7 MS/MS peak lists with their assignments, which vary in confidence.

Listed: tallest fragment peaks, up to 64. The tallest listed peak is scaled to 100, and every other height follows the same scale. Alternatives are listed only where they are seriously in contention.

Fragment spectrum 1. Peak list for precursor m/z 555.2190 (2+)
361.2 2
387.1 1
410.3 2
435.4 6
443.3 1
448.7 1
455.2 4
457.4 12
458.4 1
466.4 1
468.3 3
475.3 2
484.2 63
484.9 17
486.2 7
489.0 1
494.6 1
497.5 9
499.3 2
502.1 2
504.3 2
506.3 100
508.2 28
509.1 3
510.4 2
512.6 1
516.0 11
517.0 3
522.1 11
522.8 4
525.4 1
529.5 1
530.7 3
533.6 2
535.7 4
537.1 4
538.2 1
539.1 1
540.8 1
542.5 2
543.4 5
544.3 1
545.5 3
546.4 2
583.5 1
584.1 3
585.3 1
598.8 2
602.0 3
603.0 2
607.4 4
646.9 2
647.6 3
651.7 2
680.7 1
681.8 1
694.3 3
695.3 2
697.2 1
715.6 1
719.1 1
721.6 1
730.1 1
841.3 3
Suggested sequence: T[Phospho]SFSVPS[Phospho]PK [possible]; or TS[Phospho]FSVPS[Phospho]PK [possible]
Same sequence; the site is what is uncertain.
Peak identities for the leading candidate: y4 (508.2), y6 (694.3), y7 (841.3), b5-H3PO4 (504.3), b5-H2O (584.1), precursor-H3PO4^2 (506.3), y4 iso1 (509.1), b5-H2O iso1 (585.3), y6 iso1 (695.3)

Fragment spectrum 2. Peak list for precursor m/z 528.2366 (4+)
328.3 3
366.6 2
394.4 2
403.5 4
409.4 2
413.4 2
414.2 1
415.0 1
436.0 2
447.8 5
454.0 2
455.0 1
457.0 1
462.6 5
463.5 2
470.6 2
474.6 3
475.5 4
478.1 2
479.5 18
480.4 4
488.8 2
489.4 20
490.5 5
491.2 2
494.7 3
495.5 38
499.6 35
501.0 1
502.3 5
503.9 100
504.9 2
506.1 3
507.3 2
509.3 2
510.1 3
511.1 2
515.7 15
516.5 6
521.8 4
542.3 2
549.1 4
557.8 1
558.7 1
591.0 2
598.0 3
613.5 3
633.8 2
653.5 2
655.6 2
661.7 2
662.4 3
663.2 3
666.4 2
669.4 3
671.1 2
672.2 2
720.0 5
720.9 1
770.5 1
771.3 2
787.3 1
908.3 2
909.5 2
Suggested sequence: NKS[Phospho]FDDEDS[Phospho]TRKPIAVK [likely]; or NKS[Phospho]FDDEDST[Phospho]RKPIAVK [unlikely]
Same sequence; the site is what is uncertain.
Peak identities for the leading candidate: y10^2 (598.0), y11^2 (662.4), b5 (672.2), b8^2 (515.7), y5-H2O (509.3), y11-H3PO4^2 (613.5), precursor-H3PO4^4 (503.9)

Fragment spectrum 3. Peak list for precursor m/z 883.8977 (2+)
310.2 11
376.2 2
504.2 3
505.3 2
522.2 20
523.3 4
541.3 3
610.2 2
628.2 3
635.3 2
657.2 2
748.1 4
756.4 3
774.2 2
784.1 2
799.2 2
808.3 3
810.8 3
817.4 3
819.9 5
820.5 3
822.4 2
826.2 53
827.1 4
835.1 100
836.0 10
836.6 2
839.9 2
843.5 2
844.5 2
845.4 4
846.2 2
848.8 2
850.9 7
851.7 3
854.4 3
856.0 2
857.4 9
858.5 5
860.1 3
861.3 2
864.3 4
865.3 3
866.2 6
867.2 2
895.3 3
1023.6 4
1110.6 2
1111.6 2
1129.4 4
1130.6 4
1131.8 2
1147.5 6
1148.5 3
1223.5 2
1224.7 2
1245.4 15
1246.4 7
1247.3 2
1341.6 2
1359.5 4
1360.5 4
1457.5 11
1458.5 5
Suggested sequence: SSS[Phospho]SDLSKPYIPDYK [unlikely]; or S[Phospho]SSSDLSKPYIPDYK [unlikely]; or SSSS[Phospho]DLSKPYIPDYK [unlikely]; or SS[Phospho]SSDLSKPYIPDYK [unlikely]
Same sequence; the site is what is uncertain.
Peak identities for the leading candidate: y2 (310.2), y4 (522.2), y5 (635.3), y7 (895.3), y8 (1023.6), y9 (1110.6), y10 (1223.5), b6 (657.2), b11 (1245.4), b13 (1457.5), y4-H2O (504.2), b8-H3PO4 (774.2), b8-H2O (854.4), b11-H3PO4 (1147.5), b13-H3PO4 (1359.5), precursor-H3PO4^2 (835.1), y4 iso1 (523.3), b11-H3PO4 iso1 (1148.5), y10 iso1 (1224.7), b11 iso1 (1246.4), b13-H3PO4 iso1 (1360.5), b13 iso1 (1458.5)

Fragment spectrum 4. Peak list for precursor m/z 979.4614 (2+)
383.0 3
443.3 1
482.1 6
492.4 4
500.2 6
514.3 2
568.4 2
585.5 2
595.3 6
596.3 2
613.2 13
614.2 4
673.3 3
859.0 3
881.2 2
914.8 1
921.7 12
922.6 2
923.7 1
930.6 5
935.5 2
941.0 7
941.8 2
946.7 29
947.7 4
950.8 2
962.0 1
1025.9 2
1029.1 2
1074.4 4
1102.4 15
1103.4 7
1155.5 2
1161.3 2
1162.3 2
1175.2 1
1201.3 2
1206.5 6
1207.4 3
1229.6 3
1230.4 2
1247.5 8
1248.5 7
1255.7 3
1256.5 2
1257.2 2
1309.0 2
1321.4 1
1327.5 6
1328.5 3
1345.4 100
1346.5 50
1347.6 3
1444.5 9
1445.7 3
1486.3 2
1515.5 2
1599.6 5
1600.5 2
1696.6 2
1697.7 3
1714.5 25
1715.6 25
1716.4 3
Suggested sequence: LELSAVPSSYS[Phospho]SGQLDPK [possible]; or LELSAVPSSYSS[Phospho]GQLDPK [unlikely]; or LELSAVPSSY[Phospho]SSGQLDPK [unlikely]
Same sequence; the site is what is uncertain.
Organism: Arabidopsis thaliana
Peak identities for the leading candidate: y9 (1074.4), y10 (1161.3), y12 (1345.4), y12^2 (673.3), y13 (1444.5), b6 (613.2), b15 (1599.6), b16 (1714.5), y11-H2O (1230.4), y12-H3PO4 (1247.5), y12-H2O (1327.5), b6-H2O (595.3), b16-H2O (1696.6), b6-H2O iso1 (596.3), b6 iso1 (614.2), y10 iso1 (1162.3), y12-H2O iso1 (1328.5), y12 iso1 (1346.5), y13 iso1 (1445.7), b15 iso1 (1600.5)

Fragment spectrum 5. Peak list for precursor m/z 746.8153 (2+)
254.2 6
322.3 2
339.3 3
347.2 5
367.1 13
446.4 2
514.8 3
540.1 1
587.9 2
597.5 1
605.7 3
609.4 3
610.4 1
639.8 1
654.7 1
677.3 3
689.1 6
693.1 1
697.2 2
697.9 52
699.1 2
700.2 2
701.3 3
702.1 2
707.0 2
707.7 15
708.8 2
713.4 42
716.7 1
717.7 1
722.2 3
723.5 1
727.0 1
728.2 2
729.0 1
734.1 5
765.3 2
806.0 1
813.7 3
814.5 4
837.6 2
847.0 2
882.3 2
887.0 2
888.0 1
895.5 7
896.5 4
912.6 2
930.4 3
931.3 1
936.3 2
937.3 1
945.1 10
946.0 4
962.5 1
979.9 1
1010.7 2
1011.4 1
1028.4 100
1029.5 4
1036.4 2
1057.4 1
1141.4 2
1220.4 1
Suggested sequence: AIS[Phospho]LPSS[Phospho]PQNYR [likely]; or AIS[Phospho]LPS[Phospho]SPQNYR [unlikely]
Same sequence; the site is what is uncertain.
Peak identities for the leading candidate: y5 (677.3), y8 (1028.4), y8^2 (514.8), y9 (1141.4), y8-H3PO4 (930.4), y10-H3PO4^2 (605.7), b3-H3PO4 (254.2), b4-H3PO4 (367.1), b8-H2O (895.5), b10-H3PO4 (1057.4), precursor-H3PO4^2 (697.9), b8-H2O iso1 (896.5), y8-H3PO4 iso1 (931.3), y8 iso1 (1029.5)

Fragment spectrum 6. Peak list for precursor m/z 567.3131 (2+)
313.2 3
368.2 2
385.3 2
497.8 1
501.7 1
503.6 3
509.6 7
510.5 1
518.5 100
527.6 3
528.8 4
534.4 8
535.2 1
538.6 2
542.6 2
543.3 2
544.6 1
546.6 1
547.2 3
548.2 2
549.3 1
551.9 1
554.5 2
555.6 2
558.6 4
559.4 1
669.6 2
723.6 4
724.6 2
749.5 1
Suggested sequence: RSS[Phospho]PIKPIR [likely]; or RS[Phospho]SPIKPIR [unlikely]
Same sequence; the site is what is uncertain.
Peak identities for the leading candidate: y3 (385.3), y6 (723.6), b3-H3PO4 (313.2), precursor-H3PO4^2 (518.5), precursor-H2O^2 (558.6), y6 iso1 (724.6)

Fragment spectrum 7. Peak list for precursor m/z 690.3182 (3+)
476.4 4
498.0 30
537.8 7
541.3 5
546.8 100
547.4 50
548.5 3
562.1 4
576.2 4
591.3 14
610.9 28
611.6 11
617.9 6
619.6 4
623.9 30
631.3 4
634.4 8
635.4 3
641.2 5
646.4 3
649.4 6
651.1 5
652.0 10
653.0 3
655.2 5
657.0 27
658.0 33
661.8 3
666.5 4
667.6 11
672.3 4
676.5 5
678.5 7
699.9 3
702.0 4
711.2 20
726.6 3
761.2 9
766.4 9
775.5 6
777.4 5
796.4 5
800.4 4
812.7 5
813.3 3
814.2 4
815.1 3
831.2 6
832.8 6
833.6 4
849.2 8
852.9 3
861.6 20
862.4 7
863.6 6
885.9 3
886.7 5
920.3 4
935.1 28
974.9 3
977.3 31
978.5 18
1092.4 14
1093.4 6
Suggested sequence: LSFGDESLKPPPS[Phospho]PGSMSR [probable]; or LSFGDESLKPPPSPGSMS[Phospho]R [unlikely]; or LSFGDESLKPPPSPGS[Phospho]MSR [unlikely]
Same sequence; the site is what is uncertain.
Bonds covered: 7 of 18
Order not fixed by the main ion series: L1-S2, G4-E6, P10-S13, P14-R19
Peak identities for the leading candidate: y6 (634.4), y10 (1092.4), y10^2 (546.8), y11^2 (610.9), y12^2 (667.6), y13^2 (711.2), y16^2 (861.6), y17^2 (935.1), y17^3 (623.9), b8 (849.2), b9 (977.3), y8-H3PO4 (800.4), y9^2 or y10-H3PO4^2 (498.0), precursor-H3PO4^3 (658.0), y6 iso1 (635.4), y10 iso1 (1093.4)

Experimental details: This one is from Arabidopsis thaliana. The study asks how blue light activates the plasma membrane H+-ATPase in Arabidopsis guard cells. Guard cell protoplasts pre-illuminated with red light were given a blue light pulse and sampled before and at timepoints after the pulse for phosphoproteome analysis. Site-directed mutants of AHA1 phosphosites were used to test function. Enzymatic digestion was performed using trypsin. The data come from LTQ Orbitrap. The fragment scans are low resolution (about ±0.5 m/z).